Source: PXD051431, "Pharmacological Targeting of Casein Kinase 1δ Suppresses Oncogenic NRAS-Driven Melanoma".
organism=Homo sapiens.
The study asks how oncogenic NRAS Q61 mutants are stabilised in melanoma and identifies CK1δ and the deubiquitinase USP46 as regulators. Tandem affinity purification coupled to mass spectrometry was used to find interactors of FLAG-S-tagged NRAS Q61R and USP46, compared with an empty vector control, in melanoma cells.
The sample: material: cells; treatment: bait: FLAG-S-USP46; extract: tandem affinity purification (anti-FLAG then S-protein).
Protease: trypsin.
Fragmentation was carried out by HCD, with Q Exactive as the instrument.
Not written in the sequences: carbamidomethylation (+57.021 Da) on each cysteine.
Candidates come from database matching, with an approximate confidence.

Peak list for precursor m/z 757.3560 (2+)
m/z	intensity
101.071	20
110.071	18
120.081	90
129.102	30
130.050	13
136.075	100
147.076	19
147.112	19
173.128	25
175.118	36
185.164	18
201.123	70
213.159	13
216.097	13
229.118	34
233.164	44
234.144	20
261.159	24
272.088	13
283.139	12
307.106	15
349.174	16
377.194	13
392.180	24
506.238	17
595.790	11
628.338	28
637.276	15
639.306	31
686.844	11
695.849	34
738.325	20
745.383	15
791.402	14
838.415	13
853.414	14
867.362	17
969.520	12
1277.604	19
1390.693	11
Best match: VTDEM(+15.99)FLEALN(+0.98)SK (very low, 30%)
Assigned peaks:
immonium F: 120.081
y(1)-H2O: 129.102
y(1): 147.112
a(2): 173.128
b(2): 201.123
y(2): 234.144
y(3): 349.174